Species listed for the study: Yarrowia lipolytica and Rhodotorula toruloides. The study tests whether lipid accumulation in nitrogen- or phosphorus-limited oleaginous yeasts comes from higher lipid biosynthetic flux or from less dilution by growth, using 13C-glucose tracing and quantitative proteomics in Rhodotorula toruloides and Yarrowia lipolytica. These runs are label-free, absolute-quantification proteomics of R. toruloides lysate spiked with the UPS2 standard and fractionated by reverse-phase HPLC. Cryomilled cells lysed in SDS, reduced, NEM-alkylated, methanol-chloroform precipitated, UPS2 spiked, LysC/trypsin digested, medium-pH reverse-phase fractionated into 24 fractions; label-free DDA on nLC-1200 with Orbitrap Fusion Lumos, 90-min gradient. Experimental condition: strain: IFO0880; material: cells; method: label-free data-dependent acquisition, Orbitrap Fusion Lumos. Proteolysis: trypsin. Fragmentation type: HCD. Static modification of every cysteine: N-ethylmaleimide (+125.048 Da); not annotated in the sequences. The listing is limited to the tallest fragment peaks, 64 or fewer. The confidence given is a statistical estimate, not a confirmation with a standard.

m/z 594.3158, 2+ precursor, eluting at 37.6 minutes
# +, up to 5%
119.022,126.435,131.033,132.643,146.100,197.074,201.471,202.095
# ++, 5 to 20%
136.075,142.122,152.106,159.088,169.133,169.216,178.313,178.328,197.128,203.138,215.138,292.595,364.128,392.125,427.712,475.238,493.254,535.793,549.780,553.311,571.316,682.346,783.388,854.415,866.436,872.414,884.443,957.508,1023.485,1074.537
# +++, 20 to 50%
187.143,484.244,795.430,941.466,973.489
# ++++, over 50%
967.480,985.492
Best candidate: LTAERPDTTLA (confident, 99%)
Mass error: -2.0 ppm; Backbone bonds with an ion: 6 of 10; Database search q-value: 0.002; Specificity: one end was not made by the enzyme
Peak identities: 187.143 -> a2, 197.128 -> b2-H2O, 203.138 -> y2, 215.138 -> b2, 484.244 -> b9-H2O++, 553.311 -> b5-H2O, 571.316 -> b5, 783.388 -> b7, 866.436 -> b8-H2O, 884.443 -> b8, 967.480 -> b9-H2O, 973.489 -> y9, 985.492 -> b9, 1074.537 -> y10